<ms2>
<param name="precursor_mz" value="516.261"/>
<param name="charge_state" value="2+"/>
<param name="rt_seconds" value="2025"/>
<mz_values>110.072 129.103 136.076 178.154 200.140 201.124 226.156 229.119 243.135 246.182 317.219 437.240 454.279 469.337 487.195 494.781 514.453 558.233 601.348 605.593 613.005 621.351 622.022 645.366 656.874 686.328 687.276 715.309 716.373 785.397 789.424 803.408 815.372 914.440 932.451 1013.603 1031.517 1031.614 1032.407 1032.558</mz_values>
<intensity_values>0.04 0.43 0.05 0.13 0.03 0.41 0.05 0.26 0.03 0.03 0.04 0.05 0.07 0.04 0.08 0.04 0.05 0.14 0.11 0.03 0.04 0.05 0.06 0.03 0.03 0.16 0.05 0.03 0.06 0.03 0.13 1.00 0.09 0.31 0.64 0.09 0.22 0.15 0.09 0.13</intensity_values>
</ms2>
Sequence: VESDFHAKV - 99%
Modified residues: none | Formula: C46H70N12O15 | Calculated mass: 1030.5084 Da | Matched intensity: 61% | Cleavages seen: 8 of 8 | From protein: Terminal uridylyltransferase 4 (TUT4, Q5TAX3) | Protein's organism: Homo sapiens | Precursor neutral mass: 1030.507 Da
Assigned peaks:
110.072,Imm-H
200.140,int AK
201.124,a2
229.119,b2
246.182,y2
317.219,y3
454.279,y4
487.195,int SDFH
601.348,y5
715.309,b6
716.373,y6
785.397,y7-H2O
803.408,y7
914.440,b8
932.451,y8
1031.517,parent

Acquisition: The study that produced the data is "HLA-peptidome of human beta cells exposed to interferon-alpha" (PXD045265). Biological source: Homo sapiens. Sample conditions: strain: ECN90 beta-cell line; material: pancreatic beta cells; treatment: interferon-alpha; fraction: even HPLC fractions pool. Proteolytic digestion was not part of the sample preparation. Spectra from Q Exactive HF.